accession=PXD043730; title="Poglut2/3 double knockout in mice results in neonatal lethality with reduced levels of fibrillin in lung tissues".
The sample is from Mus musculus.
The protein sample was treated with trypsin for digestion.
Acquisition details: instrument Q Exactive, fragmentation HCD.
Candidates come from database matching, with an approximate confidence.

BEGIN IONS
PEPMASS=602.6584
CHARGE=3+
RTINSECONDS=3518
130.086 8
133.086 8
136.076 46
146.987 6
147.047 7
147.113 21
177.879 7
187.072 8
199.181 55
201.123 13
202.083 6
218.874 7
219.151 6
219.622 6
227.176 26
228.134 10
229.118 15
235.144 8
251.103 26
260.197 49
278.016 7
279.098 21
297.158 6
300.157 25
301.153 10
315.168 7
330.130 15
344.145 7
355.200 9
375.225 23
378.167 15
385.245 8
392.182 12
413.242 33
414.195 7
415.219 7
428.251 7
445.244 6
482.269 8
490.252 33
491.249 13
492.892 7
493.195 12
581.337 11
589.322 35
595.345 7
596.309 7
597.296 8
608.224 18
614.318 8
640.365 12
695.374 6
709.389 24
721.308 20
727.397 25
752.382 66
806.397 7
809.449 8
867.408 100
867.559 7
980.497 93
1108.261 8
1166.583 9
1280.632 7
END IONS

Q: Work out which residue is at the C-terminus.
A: Lysine, written K.

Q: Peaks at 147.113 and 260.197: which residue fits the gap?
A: The residue matching the gap of 113.084 is leucine or isoleucine (L/I), residue mass 113.084.

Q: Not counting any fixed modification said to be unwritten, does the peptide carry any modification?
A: None.

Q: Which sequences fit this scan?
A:
- LLGEINSVIDYVDDIK [high, 99%]

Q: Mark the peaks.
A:
147.113: y1
260.197: y2
375.225: y3
490.252: y4
589.322: y5
752.382: y6
867.408: y7
980.497: y8
1166.583: y10
1280.632: y11
227.176: b2
413.242: b4
640.365: b6
727.397: b7
130.086: y1-NH3
709.389: b7-H2O
809.449: b8-NH3
199.181: a2
385.245: a4
187.072: internal-GE
201.123: internal-ID-CO
202.083: internal-NS
228.134: internal-IN
229.118: internal-ID
251.103: internal-DY-CO
279.098: internal-DY
297.158: internal-INS-H2O
300.157: internal-LGE
301.153: internal-NSV
315.168: internal-INS
330.130: internal-VDD
344.145: internal-DDI
378.167: internal-DYV
392.182: internal-IDY
415.219: internal-SVID
491.249: internal-VIDY
493.195: internal-DYVD
136.076: imm. Y

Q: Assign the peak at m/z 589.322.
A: Peak at m/z 589.322, assigned y5: the last 5 residues (VDDIK), charge 1+.

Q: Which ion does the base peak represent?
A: At m/z 867.408: y7, corresponding to the last 7 residues (DYVDDIK), charge 1+.

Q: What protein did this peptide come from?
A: Laminin subunit alpha-2 (Lama2, Q60675), residues 1841 to 1856.